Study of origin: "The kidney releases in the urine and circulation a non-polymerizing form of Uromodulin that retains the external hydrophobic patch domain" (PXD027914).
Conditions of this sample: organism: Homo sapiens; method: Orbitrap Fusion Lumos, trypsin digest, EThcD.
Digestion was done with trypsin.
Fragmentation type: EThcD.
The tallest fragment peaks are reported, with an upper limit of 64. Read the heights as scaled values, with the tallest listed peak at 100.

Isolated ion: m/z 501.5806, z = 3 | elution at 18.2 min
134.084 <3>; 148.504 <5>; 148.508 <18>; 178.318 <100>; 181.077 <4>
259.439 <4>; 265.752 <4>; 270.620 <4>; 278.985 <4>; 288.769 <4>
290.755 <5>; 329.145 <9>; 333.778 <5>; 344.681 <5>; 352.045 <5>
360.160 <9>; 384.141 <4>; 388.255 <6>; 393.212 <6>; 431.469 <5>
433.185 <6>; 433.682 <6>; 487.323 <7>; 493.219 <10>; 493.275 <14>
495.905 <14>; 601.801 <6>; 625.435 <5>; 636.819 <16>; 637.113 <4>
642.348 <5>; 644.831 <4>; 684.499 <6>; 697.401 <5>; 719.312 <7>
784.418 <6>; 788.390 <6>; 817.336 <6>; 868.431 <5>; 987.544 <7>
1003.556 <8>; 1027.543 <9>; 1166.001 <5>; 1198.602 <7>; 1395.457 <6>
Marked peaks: 493.219 (y4); 719.312 (y6); 360.160 (y6 2+); 817.336 (z7); 784.418 (b7); 388.255 (c3); 487.323 (c4); 1027.543 (c9); 1198.602 (c11); 495.905 (precursor-NH3 3+)
Candidates:
1) KLEVAENPENGM(ox)R (99%)
Chemical formula: C61H103N19O23S
Monoisotopic mass: 1501.7195 Da
Error: +0.3 ppm
Matched intensity: 21%
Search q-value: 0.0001
Observed mass: 1501.720 Da
Residues the ladder does not order: K1-E3, A5-E6, P8-E9, N10-G11, M12-R13